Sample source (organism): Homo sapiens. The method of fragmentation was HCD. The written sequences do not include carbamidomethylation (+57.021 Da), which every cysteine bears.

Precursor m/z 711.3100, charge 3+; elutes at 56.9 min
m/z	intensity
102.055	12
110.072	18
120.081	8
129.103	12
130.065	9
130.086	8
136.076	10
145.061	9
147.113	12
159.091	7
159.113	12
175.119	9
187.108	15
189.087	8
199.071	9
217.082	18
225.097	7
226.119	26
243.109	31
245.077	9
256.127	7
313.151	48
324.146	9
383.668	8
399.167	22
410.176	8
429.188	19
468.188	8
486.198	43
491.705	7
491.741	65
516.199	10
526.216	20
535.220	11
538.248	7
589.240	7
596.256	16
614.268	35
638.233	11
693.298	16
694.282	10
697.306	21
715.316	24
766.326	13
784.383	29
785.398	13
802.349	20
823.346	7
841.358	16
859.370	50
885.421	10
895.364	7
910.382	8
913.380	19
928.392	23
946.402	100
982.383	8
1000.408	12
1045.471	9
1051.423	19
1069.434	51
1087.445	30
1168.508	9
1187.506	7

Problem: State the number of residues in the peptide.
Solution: Residue count: 21.

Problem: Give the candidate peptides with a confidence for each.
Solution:
1. GSAGHWTSESSVSGSTGQWHS, 99%

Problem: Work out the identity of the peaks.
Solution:
946.40 y9
1069.43 b11-H2O
859.37 y8
614.27 y5
243.11 y2
1087.45 b11
715.32 y6
928.39 y9-H2O
697.31 b7
802.35 y7
429.19 y3
913.38 b9
217.08 internal SE
110.07 imm. H
841.36 y8-H2O
596.26 b6
187.11 internal SV
766.33 b8-H2O
159.11 internal SV-CO
102.06 imm. E
1000.41 b10
535.22 b11-H2O++
324.15 internal HW
199.07 internal SE-H2O
1045.47 y10
1168.51 b12-H2O
145.06 b2
189.09 internal TS
410.18 b5
383.67 b8-H2O++
895.36 b9-H2O
491.71 b10-H2O++
225.10 y2-H2O
159.09 imm. W

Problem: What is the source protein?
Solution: Fibrinogen alpha chain (FGA, P02671), residues 368 to 388.